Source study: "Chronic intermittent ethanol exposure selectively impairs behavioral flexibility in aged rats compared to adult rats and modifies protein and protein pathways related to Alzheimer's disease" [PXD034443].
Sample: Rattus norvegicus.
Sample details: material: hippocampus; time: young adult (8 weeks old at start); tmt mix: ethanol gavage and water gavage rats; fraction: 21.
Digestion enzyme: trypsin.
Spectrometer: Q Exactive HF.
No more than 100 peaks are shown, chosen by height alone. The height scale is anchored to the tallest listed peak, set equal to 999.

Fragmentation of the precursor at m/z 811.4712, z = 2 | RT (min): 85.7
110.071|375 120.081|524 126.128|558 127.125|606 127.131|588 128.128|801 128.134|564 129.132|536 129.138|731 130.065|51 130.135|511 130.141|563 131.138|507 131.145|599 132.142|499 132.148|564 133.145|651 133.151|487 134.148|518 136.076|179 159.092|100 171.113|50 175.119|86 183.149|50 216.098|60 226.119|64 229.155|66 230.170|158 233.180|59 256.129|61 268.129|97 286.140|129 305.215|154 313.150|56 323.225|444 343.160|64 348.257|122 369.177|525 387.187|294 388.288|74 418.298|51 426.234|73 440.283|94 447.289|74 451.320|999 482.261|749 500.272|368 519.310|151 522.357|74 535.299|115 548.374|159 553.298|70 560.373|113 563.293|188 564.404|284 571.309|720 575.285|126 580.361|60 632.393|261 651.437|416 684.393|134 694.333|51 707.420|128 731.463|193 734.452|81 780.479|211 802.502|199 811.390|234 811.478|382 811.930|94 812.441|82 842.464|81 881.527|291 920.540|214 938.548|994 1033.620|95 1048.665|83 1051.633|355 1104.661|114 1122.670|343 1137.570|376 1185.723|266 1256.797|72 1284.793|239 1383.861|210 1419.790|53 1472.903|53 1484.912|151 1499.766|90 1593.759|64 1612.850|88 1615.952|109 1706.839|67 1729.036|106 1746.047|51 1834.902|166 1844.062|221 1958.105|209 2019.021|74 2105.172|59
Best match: VLSEAAISASLEK[+304.2071]
Match confidence: near certain, 99%
Other possibilities: none in contention
PTMs: a TMTpro tag on K13 | Error: +1.2 ppm | Backbone bonds with an ion: 6 of 12 | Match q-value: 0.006 | Source protein: Fatty acid CoA ligase Acsl3 (Acsl3, Q63151) | Residues: 661-673 | Observed mass: 1620.928 Da | Stretches of unproven order: V1-A5, S8-A9, S10-L11
Assigned peaks: y1 = 451.320, y6 = 938.548, tag reporter = 128.128, b5-H2O = 482.261, tag reporter = 129.138, b6 = 571.309, tag reporter = 133.145, tag reporter = 127.125, tag reporter = 131.145, tag reporter = 127.131, tag reporter = 128.134, tag reporter = 132.148, tag reporter = 130.141, tag reporter = 126.128, tag reporter = 129.132, tag reporter = 134.148, tag reporter = 130.135, tag reporter = 131.138, tag reporter = 132.142, tag reporter = 133.151, b5 = 500.272, y7 = 1051.633, y8 = 1122.670, y6-H2O = 920.540, y4 = 780.479, tag ion = 305.215, b7 = 684.393, y8-H2O = 1104.661, y7-H2O = 1033.620, b9 = 842.464, b6-H2O = 553.298, y2 = 580.361